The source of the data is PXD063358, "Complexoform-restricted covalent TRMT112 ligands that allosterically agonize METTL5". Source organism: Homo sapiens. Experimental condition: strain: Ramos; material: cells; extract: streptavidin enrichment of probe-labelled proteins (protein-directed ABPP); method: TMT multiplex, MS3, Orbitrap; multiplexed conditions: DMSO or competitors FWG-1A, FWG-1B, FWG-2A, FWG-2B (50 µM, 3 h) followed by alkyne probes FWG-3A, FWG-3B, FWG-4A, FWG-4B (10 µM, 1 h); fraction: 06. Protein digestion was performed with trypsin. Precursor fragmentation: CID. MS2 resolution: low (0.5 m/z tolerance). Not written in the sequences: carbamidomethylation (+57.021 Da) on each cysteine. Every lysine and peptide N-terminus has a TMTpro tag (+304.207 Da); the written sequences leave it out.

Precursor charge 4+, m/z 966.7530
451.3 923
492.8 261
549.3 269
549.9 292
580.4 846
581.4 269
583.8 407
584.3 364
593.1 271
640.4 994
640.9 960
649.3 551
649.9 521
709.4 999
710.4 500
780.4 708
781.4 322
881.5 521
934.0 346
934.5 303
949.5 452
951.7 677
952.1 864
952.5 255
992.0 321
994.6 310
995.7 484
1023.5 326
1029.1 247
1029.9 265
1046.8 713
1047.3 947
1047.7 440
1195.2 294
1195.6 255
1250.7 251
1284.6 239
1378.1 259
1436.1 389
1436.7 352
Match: ISHLNDLSIPVDEEDPSEDIFTVLTAEEK (confidence 90%)
Calculated monoisotopic mass: 3862.9861 Da
Matched intensity: 42%
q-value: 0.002
Protein: Pseudouridylate synthase 7 homolog (PUS7, Q96PZ0)
Position in protein: 148-176
Neutral mass: 3862.983 Da
Order not fixed by the main ion series: I1-D6, P10-E14, P16-V23
Marked peaks: 709.4: y3; 451.3: y1; 580.4: y2; 780.4: y4; 649.3: b9^2; 881.5: y5; 710.4: y3+i; 1436.1: b23^2; 934.0: b14^2; 781.4: y4+i; 992.0: b15^2; 994.6: y6; 593.1: b8^2; 581.4: y2+i; 549.3: b7^2; 492.8: b6^2; 1284.6: y20^2